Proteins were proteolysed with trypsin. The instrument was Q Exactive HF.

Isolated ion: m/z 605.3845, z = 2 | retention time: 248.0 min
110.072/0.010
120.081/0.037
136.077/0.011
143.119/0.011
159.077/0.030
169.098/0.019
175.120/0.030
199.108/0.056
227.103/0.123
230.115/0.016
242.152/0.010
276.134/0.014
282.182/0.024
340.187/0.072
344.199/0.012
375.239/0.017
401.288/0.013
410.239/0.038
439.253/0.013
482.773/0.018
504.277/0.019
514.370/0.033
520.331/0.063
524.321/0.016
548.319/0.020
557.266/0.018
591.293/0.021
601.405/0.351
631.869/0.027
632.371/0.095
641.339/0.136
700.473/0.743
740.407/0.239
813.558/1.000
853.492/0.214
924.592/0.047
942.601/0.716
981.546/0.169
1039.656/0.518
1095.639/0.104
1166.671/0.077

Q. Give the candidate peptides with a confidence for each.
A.
1) VAPEIVSLLIR (99%)

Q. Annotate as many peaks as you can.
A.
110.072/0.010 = ?
120.081/0.037 = ?
136.077/0.011 = ?
143.119/0.011 = a2
159.077/0.030 = ?
169.098/0.019 = internal AP
175.120/0.030 = y1
199.108/0.056 = internal PE-28
227.103/0.123 = internal PE
230.115/0.016 = ?
242.152/0.010 = ?
276.134/0.014 = ?
282.182/0.024 = ?
340.187/0.072 = internal PEI
344.199/0.012 = ?
375.239/0.017 = ?
401.288/0.013 = y3
410.239/0.038 = ?
439.253/0.013 = internal PEIV
482.773/0.018 = ?
504.277/0.019 = ?
514.370/0.033 = y4
520.331/0.063 = y9(2+)
524.321/0.016 = ?
548.319/0.020 = ?
557.266/0.018 = ?
591.293/0.021 = ?
601.405/0.351 = y5
631.869/0.027 = ?
632.371/0.095 = ?
641.339/0.136 = ?
700.473/0.743 = y6
740.407/0.239 = ?
813.558/1.000 = y7
853.492/0.214 = ?
924.592/0.047 = y8-18
942.601/0.716 = y8
981.546/0.169 = ?
1039.656/0.518 = y9
1095.639/0.104 = ?
1166.671/0.077 = ?

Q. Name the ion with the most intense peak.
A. Ion y7 is the peak at m/z 813.558: the last 7 residues (IVSLLIR), charge 1+.

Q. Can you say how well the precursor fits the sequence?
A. Theoretical m/z 605.3819; mass error +4.3 ppm.